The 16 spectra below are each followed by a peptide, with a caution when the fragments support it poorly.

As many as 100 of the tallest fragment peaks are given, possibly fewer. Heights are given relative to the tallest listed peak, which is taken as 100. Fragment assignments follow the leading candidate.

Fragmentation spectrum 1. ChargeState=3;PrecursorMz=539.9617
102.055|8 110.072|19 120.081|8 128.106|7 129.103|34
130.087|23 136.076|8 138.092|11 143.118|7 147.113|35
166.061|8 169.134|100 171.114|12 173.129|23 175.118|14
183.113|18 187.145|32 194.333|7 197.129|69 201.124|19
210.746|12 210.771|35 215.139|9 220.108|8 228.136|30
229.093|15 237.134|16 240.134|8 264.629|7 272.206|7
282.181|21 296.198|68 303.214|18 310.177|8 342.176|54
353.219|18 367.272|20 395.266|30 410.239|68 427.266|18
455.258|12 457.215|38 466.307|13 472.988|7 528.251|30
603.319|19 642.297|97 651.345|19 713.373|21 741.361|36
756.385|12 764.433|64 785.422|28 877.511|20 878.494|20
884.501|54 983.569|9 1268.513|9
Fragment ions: 129.103 is y1-H2O+, 130.087 is y1-NH3+, 136.076 is imm Y, 147.113 is y1+, 220.108 is b4-H2O++, 264.629 is b5++, 310.177 is y2+, 342.176 is int. LNN, 455.258 is int. ILNN, 457.215 is b4+, 528.251 is b5+, 642.297 is b6+, 651.345 is y5+, 713.373 is a7+, 741.361 is b7+, 764.433 is y6+, 877.511 is y7+
Ranked matches:
- RDANANVILNNLYK (99%)
Monoisotopic mass: 1616.8635 Da | Mass error: -0.1 ppm | Intensity explained: 36% | Cleavages seen: 8 of 13 | Observed mass: 1616.863 Da

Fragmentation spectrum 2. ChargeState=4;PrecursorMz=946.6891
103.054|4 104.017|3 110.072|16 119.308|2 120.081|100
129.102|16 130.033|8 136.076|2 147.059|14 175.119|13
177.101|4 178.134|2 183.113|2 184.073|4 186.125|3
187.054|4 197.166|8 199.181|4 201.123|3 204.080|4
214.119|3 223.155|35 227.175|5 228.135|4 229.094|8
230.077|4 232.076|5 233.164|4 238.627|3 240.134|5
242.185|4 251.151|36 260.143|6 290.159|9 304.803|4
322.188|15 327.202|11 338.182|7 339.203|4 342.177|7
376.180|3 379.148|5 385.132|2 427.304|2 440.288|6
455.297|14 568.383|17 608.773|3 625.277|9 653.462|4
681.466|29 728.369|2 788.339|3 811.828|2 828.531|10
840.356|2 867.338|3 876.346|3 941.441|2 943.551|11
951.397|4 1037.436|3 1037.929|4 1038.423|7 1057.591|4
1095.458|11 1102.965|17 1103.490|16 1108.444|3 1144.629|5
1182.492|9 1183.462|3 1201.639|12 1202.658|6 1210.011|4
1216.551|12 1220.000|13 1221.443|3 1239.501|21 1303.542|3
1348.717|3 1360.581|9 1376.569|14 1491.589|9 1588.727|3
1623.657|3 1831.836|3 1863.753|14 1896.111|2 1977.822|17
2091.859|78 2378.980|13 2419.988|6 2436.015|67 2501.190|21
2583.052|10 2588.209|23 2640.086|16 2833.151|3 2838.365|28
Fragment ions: 110.072 is imm H, 120.081 is imm F, 136.076 is imm Y, 175.119 is y1+, 186.125 is int. NV-CO, 199.181 is int. LL-CO, 204.080 is int. GC[+71.0371]-CO, 214.119 is int. NV, 227.175 is int. LL, 228.135 is int. IN, 229.094 is int. NN, 230.077 is int. DN, 232.076 is int. GC[+71.0371], 242.185 is b2+, 322.188 is y2+, 327.202 is int. INV, 339.203 is b3-NH3+, 342.177 is int. INN, 427.304 is a4+, 440.288 is int. INVL, 455.297 is b4+, 568.383 is b5+, 625.277 is y4+, 681.466 is b6+, 788.339 is y5+, 811.828 is y13++, 828.531 is b7+, 867.338 is y14-NH3++, 943.551 is b8+, 951.397 is y6+, 1037.436 is y17-H2O++, 1037.929 is y17-NH3++, 1038.423 is y7+, 1057.591 is b9+, 1095.458 is y8+, 1102.965 is y18++, 1144.629 is b10+, 1182.492 is y9+, 1201.639 is b11+, 1210.011 is y20-NH3++, 1239.501 is y10+, 1348.717 is b12+, 1376.569 is y11+, 1491.589 is y12+, 1863.753 is y15+, 1977.822 is y16+, 2091.859 is y17+, 2378.980 is y19+, 2436.015 is y20+, 2583.052 is y21+, 2640.086 is y22+
Ranked matches:
- KINVLLFDNSGFGC[+71.0371]INNLQMDHGSGSYYC[+71.0371]EFR (90%)
Observed mass: 3782.727 Da

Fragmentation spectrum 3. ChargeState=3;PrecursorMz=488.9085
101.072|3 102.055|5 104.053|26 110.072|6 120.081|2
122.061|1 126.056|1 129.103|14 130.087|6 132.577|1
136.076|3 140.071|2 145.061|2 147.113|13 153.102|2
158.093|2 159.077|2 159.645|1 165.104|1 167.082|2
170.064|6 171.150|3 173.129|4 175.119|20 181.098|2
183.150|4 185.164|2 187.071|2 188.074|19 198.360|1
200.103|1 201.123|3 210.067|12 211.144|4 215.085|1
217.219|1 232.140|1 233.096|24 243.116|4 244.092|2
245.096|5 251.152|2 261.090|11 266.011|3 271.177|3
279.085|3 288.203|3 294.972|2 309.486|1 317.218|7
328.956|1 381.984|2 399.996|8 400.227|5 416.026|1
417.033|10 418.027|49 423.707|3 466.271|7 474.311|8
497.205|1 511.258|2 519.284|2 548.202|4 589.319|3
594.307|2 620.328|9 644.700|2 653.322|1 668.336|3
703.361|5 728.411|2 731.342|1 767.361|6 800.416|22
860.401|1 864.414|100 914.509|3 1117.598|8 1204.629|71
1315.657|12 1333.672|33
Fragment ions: 102.055 is imm E, 104.053 is imm M, 158.093 is y1-NH3+, 175.119 is y1+, 233.096 is a2+, 261.090 is b2+, 271.177 is y2-NH3+, 288.203 is y2+, 466.271 is y8++, 594.307 is y11-NH3++, 728.411 is y6-NH3+, 914.509 is y8-NH3+, 1117.598 is y10+, 1204.629 is y11+, 1315.657 is y12-H2O+, 1333.672 is y12+
Ranked matches:
- MESGESVRDSVIR (99%)
Monoisotopic mass: 1463.7038 Da | Mass error: -0.1 ppm | Intensity explained: 36% | Cleavages seen: 6 of 12 | Observed mass: 1463.704 Da

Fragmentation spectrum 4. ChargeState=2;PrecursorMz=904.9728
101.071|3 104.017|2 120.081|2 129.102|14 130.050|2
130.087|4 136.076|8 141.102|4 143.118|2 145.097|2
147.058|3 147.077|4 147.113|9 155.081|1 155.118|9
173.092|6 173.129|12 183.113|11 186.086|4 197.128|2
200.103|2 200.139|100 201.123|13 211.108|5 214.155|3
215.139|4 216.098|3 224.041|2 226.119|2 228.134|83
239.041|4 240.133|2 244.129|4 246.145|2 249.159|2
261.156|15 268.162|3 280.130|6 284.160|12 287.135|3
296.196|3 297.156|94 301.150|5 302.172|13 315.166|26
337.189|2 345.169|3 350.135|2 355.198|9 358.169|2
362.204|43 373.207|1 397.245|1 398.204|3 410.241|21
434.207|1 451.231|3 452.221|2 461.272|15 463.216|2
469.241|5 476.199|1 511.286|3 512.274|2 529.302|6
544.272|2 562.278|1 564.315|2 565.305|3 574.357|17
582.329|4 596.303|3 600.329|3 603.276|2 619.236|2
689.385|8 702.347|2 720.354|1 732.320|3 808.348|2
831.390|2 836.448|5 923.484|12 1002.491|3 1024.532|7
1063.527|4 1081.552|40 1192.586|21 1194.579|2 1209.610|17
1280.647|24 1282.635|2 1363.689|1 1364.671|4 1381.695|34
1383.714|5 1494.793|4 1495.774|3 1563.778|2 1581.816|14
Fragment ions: 101.071 is imm Q, 120.081 is imm F, 129.102 is y1-H2O+, 130.087 is y1-NH3+, 145.097 is int. TA-CO, 147.113 is y1+, 155.081 is int. TA-H2O, 173.092 is int. TA, 173.129 is int. IS-CO, 183.113 is int. IS-H2O, 186.086 is int. QG, 197.128 is int. IT-H2O, 200.103 is int. AQ, 200.139 is a2+, 201.123 is int. IS, 211.108 is b2-NH3+, 215.139 is int. IT, 216.098 is int. TN, 228.134 is b2+, 244.129 is y2-NH3+, 261.156 is y2+, 284.160 is int. SIT-H2O, 287.135 is int. QGT, 297.156 is b3-H2O+, 301.150 is int. TAQ, 302.172 is int. SIT, 315.166 is b3+, 350.135 is int. SFD, 358.169 is int. TAQG, 362.204 is y3+, 373.207 is int. SITA, 410.241 is b4-H2O+, 461.272 is y4+, 463.216 is int. SFDL, 511.286 is b5-H2O+, 512.274 is b5-NH3+, 529.302 is b5+, 574.357 is y5+, 582.329 is b6-H2O+, 596.303 is y11-H2O++, 600.329 is b6+, 689.385 is y6+, 836.448 is y7+, 923.484 is y8+, 1024.532 is y9+, 1081.552 is y10+, 1192.586 is y11-NH3+, 1209.610 is y11+, 1280.647 is y12+, 1363.689 is y13-H2O+, 1364.671 is y13-NH3+, 1381.695 is y13+, 1494.793 is y14+, 1581.816 is y15+
Ranked matches:
- NISITAQGTSFDLVTNK (99%)
Monoisotopic mass: 1807.9316 Da | Mass error: -0.3 ppm | Intensity explained: 85% | Cleavages seen: 15 of 16 | Observed mass: 1807.931 Da

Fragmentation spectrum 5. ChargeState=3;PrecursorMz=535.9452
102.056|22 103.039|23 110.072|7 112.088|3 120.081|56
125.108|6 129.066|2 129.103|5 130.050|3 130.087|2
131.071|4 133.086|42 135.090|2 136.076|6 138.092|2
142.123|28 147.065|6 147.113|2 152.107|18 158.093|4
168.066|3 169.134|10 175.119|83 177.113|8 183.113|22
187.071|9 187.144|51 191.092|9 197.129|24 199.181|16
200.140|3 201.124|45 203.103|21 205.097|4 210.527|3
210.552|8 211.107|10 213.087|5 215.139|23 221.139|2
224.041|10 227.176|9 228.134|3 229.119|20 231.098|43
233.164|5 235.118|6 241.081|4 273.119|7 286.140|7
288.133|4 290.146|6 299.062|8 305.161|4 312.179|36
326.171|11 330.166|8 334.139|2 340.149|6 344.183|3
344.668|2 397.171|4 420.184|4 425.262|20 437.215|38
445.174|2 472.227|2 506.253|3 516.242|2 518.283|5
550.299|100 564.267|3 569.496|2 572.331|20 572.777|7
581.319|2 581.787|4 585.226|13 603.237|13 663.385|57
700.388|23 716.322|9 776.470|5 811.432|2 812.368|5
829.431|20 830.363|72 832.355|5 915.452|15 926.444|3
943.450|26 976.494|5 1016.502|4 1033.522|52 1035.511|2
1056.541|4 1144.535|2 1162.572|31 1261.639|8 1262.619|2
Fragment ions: 102.056 is a1+, 112.088 is imm R-NH3, 120.081 is imm F, 158.093 is y1-NH3+, 175.119 is y1+, 273.119 is y2-NH3+, 290.146 is y2+, 420.184 is y3-NH3+, 437.215 is y3+, 472.227 is b8++, 550.299 is y4+, 585.226 is b5-H2O+, 603.237 is b5+, 663.385 is y5+, 716.322 is b6+, 776.470 is y6+, 830.363 is b7+, 915.452 is a8+, 943.450 is b8+, 1056.541 is b9+
Ranked matches:
- ESRDDLNIILFDR (99%)
Monoisotopic mass: 1604.8158 Da | Mass error: -1.3 ppm | Intensity explained: 38% | Cleavages seen: 8 of 12 | Observed mass: 1604.814 Da

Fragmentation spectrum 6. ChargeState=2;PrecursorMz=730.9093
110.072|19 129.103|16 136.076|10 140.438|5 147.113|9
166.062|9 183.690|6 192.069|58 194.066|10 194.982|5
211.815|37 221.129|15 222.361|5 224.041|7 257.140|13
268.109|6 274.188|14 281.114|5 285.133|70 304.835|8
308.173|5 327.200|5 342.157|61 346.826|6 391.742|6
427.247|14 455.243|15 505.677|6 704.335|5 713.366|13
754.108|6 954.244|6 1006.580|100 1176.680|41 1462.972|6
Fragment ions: 110.072 is imm H, 257.140 is a2+, 285.133 is b2+, 308.173 is int. HGL, 342.157 is b3+, 427.247 is a4+, 455.243 is b4+, 1006.580 is y9+, 1176.680 is y11+
Ranked matches:
- FHGLPVTVIGHQR (90%)
Monoisotopic mass: 1459.8048 Da | Mass error: -0.5 ppm | Intensity explained: 54% | Cleavages seen: 3 of 12 | Observed mass: 1459.804 Da

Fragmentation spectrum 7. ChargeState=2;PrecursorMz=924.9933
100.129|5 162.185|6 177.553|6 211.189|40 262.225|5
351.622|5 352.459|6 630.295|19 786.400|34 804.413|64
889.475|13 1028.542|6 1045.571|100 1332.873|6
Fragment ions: 786.400 is y6-H2O+, 804.413 is y6+, 1028.542 is b9-NH3+, 1045.571 is b9+
Ranked matches:
- [+42.0106]-MIRFAIIGTNWITDR (60%)
Observed mass: 1847.972 Da

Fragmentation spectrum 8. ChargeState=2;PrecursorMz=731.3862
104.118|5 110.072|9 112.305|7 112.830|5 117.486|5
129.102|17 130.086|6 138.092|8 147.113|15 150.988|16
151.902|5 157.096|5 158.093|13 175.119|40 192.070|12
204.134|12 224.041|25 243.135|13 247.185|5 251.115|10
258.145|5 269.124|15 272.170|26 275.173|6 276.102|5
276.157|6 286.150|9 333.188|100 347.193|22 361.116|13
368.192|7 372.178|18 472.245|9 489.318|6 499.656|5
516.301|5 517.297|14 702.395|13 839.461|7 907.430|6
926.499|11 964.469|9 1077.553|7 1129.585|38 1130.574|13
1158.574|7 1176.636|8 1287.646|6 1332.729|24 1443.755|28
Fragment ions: 158.093 is y1-NH3+, 175.119 is y1+, 258.145 is int. IGS, 269.124 is b2-NH3+, 286.150 is b2+, 333.188 is y3+, 368.192 is b3-NH3+, 964.469 is y10+, 1077.553 is y11+, 1129.585 is b11+, 1287.646 is b13+, 1332.729 is y13+
Ranked matches:
- ERVIGSGTTLDSAR (90%)
Monoisotopic mass: 1460.7583 Da | Mass error: -0.3 ppm | Intensity explained: 40% | Cleavages seen: 6 of 13 | Observed mass: 1460.758 Da

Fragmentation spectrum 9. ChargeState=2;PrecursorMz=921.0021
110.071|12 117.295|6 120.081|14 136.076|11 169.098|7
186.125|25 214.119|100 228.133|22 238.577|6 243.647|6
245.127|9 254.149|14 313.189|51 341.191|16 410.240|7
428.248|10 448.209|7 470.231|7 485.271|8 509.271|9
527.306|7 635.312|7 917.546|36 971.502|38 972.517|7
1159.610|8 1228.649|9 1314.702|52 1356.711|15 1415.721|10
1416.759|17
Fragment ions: 120.081 is imm F, 169.098 is int. PA, 186.125 is a2+, 214.119 is b2+, 245.127 is int. PF, 313.189 is b3+, 448.209 is y4+, 971.502 is y9+, 1314.702 is y12+, 1415.721 is y13+
Ranked matches:
- VNVLTPFVPAELIGEDK (90%)
Monoisotopic mass: 1839.9982 Da | Mass error: -4.7 ppm | Intensity explained: 57% | Cleavages seen: 6 of 16 | Observed mass: 1839.990 Da

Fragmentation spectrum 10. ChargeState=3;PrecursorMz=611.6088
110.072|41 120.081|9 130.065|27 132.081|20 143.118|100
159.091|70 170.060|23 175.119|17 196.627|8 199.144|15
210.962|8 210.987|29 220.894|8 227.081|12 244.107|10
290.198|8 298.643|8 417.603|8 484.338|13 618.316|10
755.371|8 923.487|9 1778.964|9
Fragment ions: 110.072 is imm H, 120.081 is imm F, 159.091 is imm W, 175.119 is y1+, 244.107 is b2+, 618.316 is y6+, 755.371 is y7+
Ranked matches:
- WGNFMNQEAHGEAVSR (90%)
Monoisotopic mass: 1831.8060 Da | Mass error: -0.8 ppm | Intensity explained: 35% | Cleavages seen: 4 of 15 | Observed mass: 1831.805 Da

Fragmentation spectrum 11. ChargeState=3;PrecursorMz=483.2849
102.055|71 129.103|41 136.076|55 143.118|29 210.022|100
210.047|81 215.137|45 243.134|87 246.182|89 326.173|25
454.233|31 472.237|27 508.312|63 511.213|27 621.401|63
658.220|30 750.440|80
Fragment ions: 102.055 is a1+, 129.103 is y1-H2O+, 136.076 is imm Y, 215.137 is int. TI, 243.134 is int. LE, 246.182 is y2+, 326.173 is b3-H2O+, 454.233 is b5-H2O+, 472.237 is b5+, 508.312 is y4+, 621.401 is y5+, 750.440 is y6+
Ranked matches:
- ETIAGLLELYVVK (90%)
Monoisotopic mass: 1446.8334 Da | Mass error: -0.4 ppm | Intensity explained: 72% | Cleavages seen: 5 of 12 | Observed mass: 1446.833 Da

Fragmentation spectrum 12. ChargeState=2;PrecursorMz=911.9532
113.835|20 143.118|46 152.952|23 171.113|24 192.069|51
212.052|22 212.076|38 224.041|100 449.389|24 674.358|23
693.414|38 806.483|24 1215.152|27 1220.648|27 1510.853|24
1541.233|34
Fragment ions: 143.118 is a2+, 171.113 is b2+, 693.414 is y5+, 806.483 is y6+, 1220.648 is y10+
Ranked matches:
- VAGDEMDDAIINYIRK (90%)
Monoisotopic mass: 1821.8931 Da | Mass error: -0.7 ppm | Intensity explained: 29% | Cleavages seen: 4 of 15 | Observed mass: 1821.892 Da

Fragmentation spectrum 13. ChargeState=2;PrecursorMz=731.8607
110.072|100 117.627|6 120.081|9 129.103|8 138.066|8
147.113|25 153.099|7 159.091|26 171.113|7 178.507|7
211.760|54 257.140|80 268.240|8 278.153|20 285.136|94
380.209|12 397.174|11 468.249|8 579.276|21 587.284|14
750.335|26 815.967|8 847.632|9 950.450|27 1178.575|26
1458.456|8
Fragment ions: 110.072 is imm H, 120.081 is imm F, 129.103 is y1-H2O+, 147.113 is y1+, 159.091 is imm W, 257.140 is a2+, 278.153 is y2+, 285.136 is b2+, 380.209 is b3-H2O+, 1178.575 is y10+
Ranked matches:
- HFIQDALSSWMK (90%)
Monoisotopic mass: 1461.7075 Da | Mass error: -0.4 ppm | Intensity explained: 63% | Cleavages seen: 3 of 11 | Observed mass: 1461.707 Da

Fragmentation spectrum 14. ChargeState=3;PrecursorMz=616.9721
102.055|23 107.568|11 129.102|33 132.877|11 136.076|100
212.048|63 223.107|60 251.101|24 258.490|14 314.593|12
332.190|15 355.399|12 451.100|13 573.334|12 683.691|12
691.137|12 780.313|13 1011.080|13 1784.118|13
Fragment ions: 102.055 is imm E, 129.102 is y1-H2O+, 136.076 is imm Y, 223.107 is a2+, 251.101 is b2+, 332.190 is y3+, 573.334 is y5+
Ranked matches:
- SYLEYQYESLLQGQK (60%)
Observed mass: 1847.894 Da

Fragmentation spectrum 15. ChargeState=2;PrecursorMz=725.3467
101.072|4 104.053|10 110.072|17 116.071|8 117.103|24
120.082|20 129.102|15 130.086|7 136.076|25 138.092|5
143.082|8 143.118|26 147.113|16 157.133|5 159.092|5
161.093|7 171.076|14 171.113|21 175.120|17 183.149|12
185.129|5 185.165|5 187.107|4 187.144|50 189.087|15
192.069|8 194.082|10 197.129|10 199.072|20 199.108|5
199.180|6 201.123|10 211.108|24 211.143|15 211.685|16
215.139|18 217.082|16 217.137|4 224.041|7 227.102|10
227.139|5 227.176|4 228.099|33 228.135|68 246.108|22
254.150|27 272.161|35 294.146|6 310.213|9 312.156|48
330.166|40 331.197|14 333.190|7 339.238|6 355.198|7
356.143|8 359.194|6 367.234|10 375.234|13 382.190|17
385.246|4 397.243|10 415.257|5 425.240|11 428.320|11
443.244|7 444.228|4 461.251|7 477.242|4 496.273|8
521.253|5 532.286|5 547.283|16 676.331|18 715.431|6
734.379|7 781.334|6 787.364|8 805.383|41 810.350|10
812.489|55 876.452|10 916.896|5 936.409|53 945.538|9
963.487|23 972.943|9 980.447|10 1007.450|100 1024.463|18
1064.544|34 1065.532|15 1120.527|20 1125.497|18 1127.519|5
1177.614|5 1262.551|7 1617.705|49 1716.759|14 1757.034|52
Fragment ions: 104.053 is imm M, 175.120 is y1+, 189.087 is a2+, 199.072 is b2-H2O+, 217.082 is b2+, 312.156 is b3-H2O+, 330.166 is b3+, 375.234 is y3+, 385.246 is int. SLIA, 415.257 is a4+, 425.240 is b4-H2O+, 443.244 is b4+, 496.273 is b5-H2O+, 547.283 is y5+, 676.331 is y6+, 787.364 is y7-H2O+, 805.383 is y7+, 936.409 is y8+, 1007.450 is y9+, 1120.527 is y10+
Ranked matches:
- ESLIAMEEGDSLR (99%)
Monoisotopic mass: 1448.6817 Da | Mass error: -2.0 ppm | Intensity explained: 29% | Cleavages seen: 9 of 12 | Observed mass: 1448.679 Da

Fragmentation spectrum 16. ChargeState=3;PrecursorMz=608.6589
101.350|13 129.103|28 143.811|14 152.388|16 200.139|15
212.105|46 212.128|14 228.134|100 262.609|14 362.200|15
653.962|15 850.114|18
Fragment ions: 129.103 is y1-H2O+, 200.139 is a2+, 228.134 is b2+, 362.200 is y4+
Ranked matches:
- LNIAGGDSLNGTVHISGAK (30%)
- LNLAGGDSLNGTVHISGAK (30%)
Leucine and isoleucine cannot be told apart here.
Observed mass: 1822.955 Da

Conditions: This sample is of Bacillus subtilis subsp. subtilis str. 168 origin. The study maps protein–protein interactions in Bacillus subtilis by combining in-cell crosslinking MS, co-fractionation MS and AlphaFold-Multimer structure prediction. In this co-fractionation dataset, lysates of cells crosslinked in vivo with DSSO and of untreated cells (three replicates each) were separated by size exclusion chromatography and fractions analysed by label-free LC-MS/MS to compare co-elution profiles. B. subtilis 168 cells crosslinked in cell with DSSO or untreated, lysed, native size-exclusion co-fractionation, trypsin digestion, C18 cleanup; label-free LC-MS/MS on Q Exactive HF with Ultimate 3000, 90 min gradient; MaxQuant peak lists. Cleaved with trypsin.